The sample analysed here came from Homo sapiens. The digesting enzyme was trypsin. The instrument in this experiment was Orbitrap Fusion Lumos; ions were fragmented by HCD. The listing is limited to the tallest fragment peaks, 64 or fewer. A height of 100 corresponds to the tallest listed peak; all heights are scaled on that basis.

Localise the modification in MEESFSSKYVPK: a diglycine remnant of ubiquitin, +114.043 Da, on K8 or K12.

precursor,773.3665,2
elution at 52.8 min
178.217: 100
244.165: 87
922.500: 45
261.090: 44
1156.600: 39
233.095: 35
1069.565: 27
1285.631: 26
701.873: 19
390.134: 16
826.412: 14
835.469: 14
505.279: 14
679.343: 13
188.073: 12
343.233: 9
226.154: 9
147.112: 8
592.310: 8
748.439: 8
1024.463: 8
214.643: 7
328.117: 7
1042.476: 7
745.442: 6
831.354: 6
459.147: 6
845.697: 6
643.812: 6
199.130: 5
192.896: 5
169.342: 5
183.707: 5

The answer is K8, corresponding to MEESFSSK[GG]YVPK. ion(s): y1 at 147.112, y2 at 244.165 and y3 at 343.233 | fits: K8 | does not fit: K12.

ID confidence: confident, 99%
Ions assigned:
y1 147.112
y2-H2O 226.154
a2 233.095
y2 244.165
b2 261.090
y3 343.233
b3 390.134
b4-H2O 459.147
internal K[GG]YV 505.279
internal SK[GG]YV 592.310
y5 748.439
y6 835.469
y7 922.500
y8 1069.565
y9 1156.600
y10 1285.631